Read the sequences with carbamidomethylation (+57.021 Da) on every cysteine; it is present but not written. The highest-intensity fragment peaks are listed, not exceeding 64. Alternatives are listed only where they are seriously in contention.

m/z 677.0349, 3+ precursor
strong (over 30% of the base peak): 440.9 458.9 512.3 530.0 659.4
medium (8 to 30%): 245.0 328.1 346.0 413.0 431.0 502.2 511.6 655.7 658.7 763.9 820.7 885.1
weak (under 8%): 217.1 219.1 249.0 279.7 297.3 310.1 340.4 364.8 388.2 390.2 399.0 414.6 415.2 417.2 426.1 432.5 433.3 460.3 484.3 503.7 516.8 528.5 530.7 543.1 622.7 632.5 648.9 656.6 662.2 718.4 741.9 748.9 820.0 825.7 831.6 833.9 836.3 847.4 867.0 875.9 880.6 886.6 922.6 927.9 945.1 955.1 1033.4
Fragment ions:
* 245.0 = y4^2+
* 718.4 = y6 +DN
* 831.6 = y7 +I
* 530.0 = y9^2+ +DL
* 763.9 = y13^2+
* 820.7 = y14^2+ +I
* 885.1 = y15^2+ +E
* 390.2 = b3 +M(ox)IE
Shortlist:
1. M(ox)IEIWPAIDLIDNKSVR - confident, 99%
Molecular formula: C91H149N23O27S
Precursor mass error: +5.6 ppm
Share of listed intensity explained: 28%
Source protein: 1-(5-phosphoribosyl)-5-[(5-phosphoribosylamino)methylideneamino] imidazole-4-carboxamide isomerase (hisA, A0A2T5IDA0)
Organism: Trichococcus patagoniensis

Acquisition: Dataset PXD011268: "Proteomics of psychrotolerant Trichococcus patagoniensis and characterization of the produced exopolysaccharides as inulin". The origin of the sample is Trichococcus patagoniensis. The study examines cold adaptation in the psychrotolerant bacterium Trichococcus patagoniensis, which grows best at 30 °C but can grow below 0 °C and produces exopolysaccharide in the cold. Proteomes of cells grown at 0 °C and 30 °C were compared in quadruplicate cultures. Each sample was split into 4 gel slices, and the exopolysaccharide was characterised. The sample: strain: DSM 18806T; material: cells; treatment: growth at 0 °C; extract: French press lysate, in-gel tryptic digest; fraction: gel slice d. Protease used: trypsin. Which instrument and fragmentation? LTQ Orbitrap and CID. The fragment scans are low resolution (about ±0.5 m/z).